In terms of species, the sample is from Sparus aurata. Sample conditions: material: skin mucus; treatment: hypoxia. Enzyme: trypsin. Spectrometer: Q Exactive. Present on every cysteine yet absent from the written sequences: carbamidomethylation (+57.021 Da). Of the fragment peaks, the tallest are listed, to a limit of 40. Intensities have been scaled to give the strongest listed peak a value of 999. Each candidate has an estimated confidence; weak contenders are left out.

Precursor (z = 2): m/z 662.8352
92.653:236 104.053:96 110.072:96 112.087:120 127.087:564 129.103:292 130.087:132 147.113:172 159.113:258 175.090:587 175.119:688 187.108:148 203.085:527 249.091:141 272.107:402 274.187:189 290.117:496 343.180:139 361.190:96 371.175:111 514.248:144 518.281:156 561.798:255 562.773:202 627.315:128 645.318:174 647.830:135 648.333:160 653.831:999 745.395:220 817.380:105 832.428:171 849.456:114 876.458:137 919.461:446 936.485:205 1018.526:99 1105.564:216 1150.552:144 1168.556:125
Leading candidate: AMSVSSSSSGIRR (secure)
Chemical formula: C51H93N19O20S; Error: -0.5 ppm; Share of listed intensity explained: 67%; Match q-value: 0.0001; Protein: Keratin 4 (LOC115583917, A0A671XAX9); Position in protein: 8-20; Species: Sparus aurata; Neutral mass: 1323.656 Da; Stretches of unproven order: S6-R12
Fragment annotation:
| m/z | ion |
|---|---|
| 104.053 | Imm-M |
| 112.087 | Imm-R-NH3 |
| 159.113 | internal SV-CO |
| 175.090 | a2 |
| 175.119 | y1 |
| 187.108 | internal SV |
| 203.085 | b2 |
| 272.107 | b3-H2O |
| 290.117 | b3 |
| 371.175 | b4-H2O |
| 518.281 | y10^2+ |
| 561.798 | y11^2+ |
| 627.315 | y12^2+ |
| 653.831 | p-H2O^2+ |
| 745.395 | y7-NH3 |
| 832.428 | y8-NH3 |
| 849.456 | y8 |
| 919.461 | y9-NH3 |
| 936.485 | y9 |
| 1018.526 | y10-NH3 |
| 1105.564 | y11-NH3 |
| 1150.552 | b12 |